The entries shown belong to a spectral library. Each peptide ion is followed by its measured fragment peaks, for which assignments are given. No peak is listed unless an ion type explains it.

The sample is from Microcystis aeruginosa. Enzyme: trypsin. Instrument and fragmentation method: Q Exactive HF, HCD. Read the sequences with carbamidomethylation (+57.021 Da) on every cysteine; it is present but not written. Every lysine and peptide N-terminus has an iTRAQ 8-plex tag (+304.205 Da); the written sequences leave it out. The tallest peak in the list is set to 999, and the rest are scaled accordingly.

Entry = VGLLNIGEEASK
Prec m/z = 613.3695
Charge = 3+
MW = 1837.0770
102.055 = 173 = immonium E
305.210 = 318 = intact tag
404.278 = 202 = b1
451.315 = 999 = y1
461.300 = 169 = b2
538.348 = 182 = y2
574.384 = 243 = b3
609.385 = 108 = y3
687.468 = 114 = b4
801.510 = 275 = b5
Confidence: high